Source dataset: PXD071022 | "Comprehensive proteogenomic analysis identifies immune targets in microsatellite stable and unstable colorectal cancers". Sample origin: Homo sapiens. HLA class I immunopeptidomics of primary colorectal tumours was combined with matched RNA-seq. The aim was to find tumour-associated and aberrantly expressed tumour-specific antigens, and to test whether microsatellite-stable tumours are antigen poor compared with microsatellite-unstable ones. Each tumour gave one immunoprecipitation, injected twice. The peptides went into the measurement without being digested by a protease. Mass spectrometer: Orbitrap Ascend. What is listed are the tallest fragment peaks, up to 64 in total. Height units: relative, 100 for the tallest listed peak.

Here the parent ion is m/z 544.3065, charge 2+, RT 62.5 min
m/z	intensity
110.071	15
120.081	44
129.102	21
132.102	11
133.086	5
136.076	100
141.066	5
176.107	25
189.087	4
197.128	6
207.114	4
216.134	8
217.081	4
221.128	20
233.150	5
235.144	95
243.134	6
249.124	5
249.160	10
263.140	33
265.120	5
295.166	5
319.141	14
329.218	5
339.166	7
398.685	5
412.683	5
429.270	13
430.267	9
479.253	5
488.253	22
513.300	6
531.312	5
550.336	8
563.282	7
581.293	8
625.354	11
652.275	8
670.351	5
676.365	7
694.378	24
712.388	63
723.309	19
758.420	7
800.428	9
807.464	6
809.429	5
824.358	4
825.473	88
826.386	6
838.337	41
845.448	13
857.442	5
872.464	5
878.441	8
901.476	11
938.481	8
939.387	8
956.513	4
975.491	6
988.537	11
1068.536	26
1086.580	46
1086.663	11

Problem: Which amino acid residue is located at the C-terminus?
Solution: L/I, that is, leucine or isoleucine.

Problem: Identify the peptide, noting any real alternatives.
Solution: VYISKTTYI 0.99

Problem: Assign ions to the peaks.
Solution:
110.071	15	n/a
120.081	44	n/a
129.102	21	n/a
132.102	11	y1
133.086	5	n/a
136.076	100	immonium Y
141.066	5	n/a
176.107	25	n/a
189.087	4	n/a
197.128	6	n/a
207.114	4	n/a
216.134	8	internal-SK
217.081	4	n/a
221.128	20	n/a
233.150	5	n/a
235.144	95	a2
243.134	6	n/a
249.124	5	n/a
249.160	10	n/a
263.140	33	b2
265.120	5	internal-TY
295.166	5	y2
319.141	14	n/a
329.218	5	internal-ISK
339.166	7	n/a
398.685	5	n/a
412.683	5	n/a
429.270	13	n/a
430.267	9	internal-ISKT
479.253	5	y4-H2O
488.253	22	n/a
513.300	6	n/a
531.312	5	n/a
550.336	8	n/a
563.282	7	n/a
581.293	8	n/a
625.354	11	y5
652.275	8	n/a
670.351	5	n/a
676.365	7	n/a
694.378	24	y6-H2O
712.388	63	y6
723.309	19	n/a
758.420	7	n/a
800.428	9	n/a
807.464	6	y7-H2O
809.429	5	n/a
824.358	4	n/a
825.473	88	y7
826.386	6	n/a
838.337	41	n/a
845.448	13	n/a
857.442	5	n/a
872.464	5	n/a
878.441	8	n/a
901.476	11	n/a
938.481	8	n/a
939.387	8	n/a
956.513	4	b8
975.491	6	n/a
988.537	11	y8
1068.536	26	n/a
1086.580	46	n/a
1086.663	11	n/a
Probably mixed in: FTDAGFEHY [z=2] - b2 249.124, y2 319.141, y5 652.275, y6 723.309, y7 838.337, y8 939.387